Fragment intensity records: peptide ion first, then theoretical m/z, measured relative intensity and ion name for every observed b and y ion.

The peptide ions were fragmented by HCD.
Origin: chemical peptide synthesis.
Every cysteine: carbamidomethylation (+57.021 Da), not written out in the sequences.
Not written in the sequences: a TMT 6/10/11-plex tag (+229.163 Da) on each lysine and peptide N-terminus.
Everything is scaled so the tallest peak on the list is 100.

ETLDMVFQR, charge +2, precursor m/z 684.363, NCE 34
175.119 54 y1
303.178 7 y2
359.213 29 b1
450.246 8 y3
460.260 15 b2
549.314 4 y4
573.345 8 b3
680.355 84 y5
688.371 100 b4
795.382 8 y6
819.412 43 b5
908.466 5 y7
918.480 30 b6
1009.514 14 y8
1065.549 9 b7
1193.607 5 b8

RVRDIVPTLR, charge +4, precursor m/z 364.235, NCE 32
175.119 14 y1
214.485 2 b3+++
243.655 5 y4++
252.827 100 b4+++
288.203 9 y2
290.522 11 b5+++
321.224 2 b3++
323.545 6 b6+++
355.896 1 b7+++
378.738 25 b4++
389.251 18 y3
427.273 3 b9+++
435.280 12 b5++
484.814 8 b6++
486.303 48 y4
585.372 1 y5
698.456 4 y6

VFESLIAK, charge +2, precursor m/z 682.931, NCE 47
329.239 100 b1
376.276 47 y1
447.313 52 y2
476.307 32 b2
560.397 18 y3
605.350 46 b3
673.481 5 y4
692.382 54 b4
760.513 7 y5
805.466 20 b5
889.556 3 y6
918.550 5 b6
989.587 2 b7
1036.624 4 y7

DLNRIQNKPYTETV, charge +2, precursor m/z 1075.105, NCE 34
219.134 10 y2
345.197 52 b1
458.281 24 b2
572.324 10 b3
709.340 14 y6
711.396 14 y10++
720.938 67 b8++
728.425 19 b4
769.464 14 b9++
850.996 38 b10++
901.520 29 b11++
903.010 100 y13++
966.041 62 b12++
969.568 10 b6
1016.565 19 b13++
1083.611 19 b7
1180.641 10 y8
1308.700 10 y9
1440.869 10 b8